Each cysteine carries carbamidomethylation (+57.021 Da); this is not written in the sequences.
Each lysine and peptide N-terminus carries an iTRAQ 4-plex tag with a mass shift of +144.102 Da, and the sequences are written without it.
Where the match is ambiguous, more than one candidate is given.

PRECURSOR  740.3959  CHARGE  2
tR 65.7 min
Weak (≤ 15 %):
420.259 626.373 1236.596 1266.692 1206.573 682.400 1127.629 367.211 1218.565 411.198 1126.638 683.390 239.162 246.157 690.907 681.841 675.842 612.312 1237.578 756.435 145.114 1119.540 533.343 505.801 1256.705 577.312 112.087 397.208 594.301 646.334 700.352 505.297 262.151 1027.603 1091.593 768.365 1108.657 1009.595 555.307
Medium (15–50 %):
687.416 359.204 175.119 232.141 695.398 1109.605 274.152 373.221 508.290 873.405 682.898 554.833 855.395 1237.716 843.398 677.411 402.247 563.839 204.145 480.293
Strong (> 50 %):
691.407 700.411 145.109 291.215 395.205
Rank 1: EVPRS[+79.9663]PGIEK 99%
Molecular formula: C56[13C]6H107N16[15N]2O21P
Share of listed intensity explained: 41%
Bond coverage: 7 of 9
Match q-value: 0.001
Stretches of unproven order: P3-R4, P6-G7
Peak annotations: 112.087 imm(R-NH3), 145.109 intact tag, 246.157 a1, 274.152 b1, 291.215 y1, 373.221 b2, 397.208 PGIE internal, 402.247 y2-H2O, 420.259 y2, 505.297 y8-H3PO4^2, 533.343 y3, 554.833 y9-H3PO4^2, 626.373 b4, 687.416 y5, 691.407 p-H3PO4^2, 695.398 b5-H3PO4, 756.435 y6-H3PO4, 873.405 b6-NH3, 1009.595 y8-H3PO4, 1091.593 b9-H3PO4, 1108.657 y9-H3PO4

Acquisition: Organism: Mus musculus. The study asks how type I interferon (IFN-α) changes protein phosphorylation in the brain. Primary mouse microglia and astrocytes were treated with IFN-α for 0, 5, 15 and 30 min, and cerebella of transgenic GIFN39 mice with brain-targeted IFN-α production were compared with wild-type mice. Conditions were multiplexed with isobaric labels, and peptides were split into phospho-enriched and non-phosphorylated populations with HILIC fractionation. The sample: material: primary astrocytes; extract: singly phosphorylated peptides; fraction: 2. The digestion used trypsin. Measured on Q Exactive.